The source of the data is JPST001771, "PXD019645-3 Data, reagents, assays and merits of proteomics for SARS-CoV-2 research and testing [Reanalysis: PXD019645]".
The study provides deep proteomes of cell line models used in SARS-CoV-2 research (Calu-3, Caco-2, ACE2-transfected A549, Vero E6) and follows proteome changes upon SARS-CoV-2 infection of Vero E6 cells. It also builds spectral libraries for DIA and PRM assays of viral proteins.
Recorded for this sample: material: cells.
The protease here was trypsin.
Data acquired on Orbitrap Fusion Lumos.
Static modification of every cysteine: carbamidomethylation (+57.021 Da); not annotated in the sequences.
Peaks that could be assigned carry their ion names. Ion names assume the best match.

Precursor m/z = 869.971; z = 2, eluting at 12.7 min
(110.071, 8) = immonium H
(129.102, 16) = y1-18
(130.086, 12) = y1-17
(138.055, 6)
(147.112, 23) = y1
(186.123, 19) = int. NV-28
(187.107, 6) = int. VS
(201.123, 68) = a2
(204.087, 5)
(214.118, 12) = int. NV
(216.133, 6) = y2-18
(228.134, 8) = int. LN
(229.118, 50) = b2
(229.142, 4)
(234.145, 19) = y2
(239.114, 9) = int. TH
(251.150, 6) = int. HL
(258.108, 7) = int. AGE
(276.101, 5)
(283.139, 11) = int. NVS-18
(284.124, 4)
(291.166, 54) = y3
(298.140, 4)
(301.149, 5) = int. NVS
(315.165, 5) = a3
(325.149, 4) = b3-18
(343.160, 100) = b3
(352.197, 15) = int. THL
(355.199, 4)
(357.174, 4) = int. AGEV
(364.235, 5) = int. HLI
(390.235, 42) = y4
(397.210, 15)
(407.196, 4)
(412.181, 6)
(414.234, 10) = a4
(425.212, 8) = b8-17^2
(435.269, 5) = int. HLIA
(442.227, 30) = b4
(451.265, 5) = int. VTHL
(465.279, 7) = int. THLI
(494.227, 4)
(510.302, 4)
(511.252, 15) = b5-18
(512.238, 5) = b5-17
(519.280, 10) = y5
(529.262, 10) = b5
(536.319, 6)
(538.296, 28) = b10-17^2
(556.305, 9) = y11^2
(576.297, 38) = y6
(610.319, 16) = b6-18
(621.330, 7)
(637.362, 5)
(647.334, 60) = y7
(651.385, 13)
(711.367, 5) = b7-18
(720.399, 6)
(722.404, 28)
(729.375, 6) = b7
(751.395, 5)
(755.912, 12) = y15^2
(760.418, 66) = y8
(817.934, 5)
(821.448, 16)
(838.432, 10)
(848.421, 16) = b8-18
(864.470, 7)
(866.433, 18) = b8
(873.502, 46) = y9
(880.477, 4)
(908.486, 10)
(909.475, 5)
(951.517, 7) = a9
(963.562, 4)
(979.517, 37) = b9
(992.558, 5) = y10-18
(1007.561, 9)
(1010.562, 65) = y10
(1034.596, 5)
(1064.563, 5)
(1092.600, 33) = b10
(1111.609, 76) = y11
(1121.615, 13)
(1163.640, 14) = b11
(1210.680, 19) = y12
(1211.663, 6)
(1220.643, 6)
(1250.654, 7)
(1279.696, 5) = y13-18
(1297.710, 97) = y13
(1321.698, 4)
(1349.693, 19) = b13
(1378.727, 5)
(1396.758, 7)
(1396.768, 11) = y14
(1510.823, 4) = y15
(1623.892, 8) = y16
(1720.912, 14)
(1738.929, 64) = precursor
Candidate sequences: {"DLNVSVTHLIAGEVGSK": "99%"}
Mods: none; Elemental formula: C75H127N21O26; Calculated monoisotopic mass: 1737.9261 Da; Explained intensity: 83%; Backbone bonds with an ion: 16 of 16; Measured neutral mass: 1737.927 Da